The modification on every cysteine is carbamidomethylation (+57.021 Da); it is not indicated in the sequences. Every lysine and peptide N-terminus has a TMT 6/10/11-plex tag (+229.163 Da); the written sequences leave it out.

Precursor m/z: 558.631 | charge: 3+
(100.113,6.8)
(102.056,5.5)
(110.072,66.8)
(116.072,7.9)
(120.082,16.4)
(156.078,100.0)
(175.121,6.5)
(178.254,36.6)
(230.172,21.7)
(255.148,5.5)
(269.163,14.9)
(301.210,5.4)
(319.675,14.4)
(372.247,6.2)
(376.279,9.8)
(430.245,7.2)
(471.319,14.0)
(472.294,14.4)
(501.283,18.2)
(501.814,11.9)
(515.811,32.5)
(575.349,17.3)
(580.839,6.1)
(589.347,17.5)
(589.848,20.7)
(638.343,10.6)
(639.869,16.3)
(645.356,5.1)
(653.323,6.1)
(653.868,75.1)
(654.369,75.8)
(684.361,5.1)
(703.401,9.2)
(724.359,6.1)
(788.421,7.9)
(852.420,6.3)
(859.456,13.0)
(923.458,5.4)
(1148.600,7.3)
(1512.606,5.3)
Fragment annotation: 102.056 [imm E]; 110.072 [imm H]; 120.082 [imm F]; 175.121 [y1]; 230.172 [cleaved tag]; 255.148 [y2-NH3]; 319.675 [y6(2+)]; 430.245 [y4]; 501.283 [y5]; 638.343 [y6]; 653.323 [b3]; 724.359 [b4]; 788.421 [b5-CH4SO]; 852.420 [b5]; 859.456 [b6-CH4SO]; 923.458 [b6]
Top candidate: EM[Oxidation]FAQAIHAASPR
Probability: 0.99
Alternatives: none
Modified residues: oxidation on M2 | Explained intensity: 29% | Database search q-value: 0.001 | From protein: Sigma54 specific transcriptional regulator, Fis family (Dhaf_0233, B8G0N2) | Residues: 374-386 | Residues the ladder does not order: E1-F3, A10-P12

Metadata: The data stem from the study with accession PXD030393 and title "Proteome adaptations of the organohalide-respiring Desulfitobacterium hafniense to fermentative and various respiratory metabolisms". Taxon: Desulfitobacterium hafniense DCB-2. Experimental condition: strain: DCB-2; material: cells; extract: OFF-Gel peptide fraction; fraction: 10. The protease here was trypsin. Instrument: Orbitrap Fusion Lumos; fragmentation: HCD.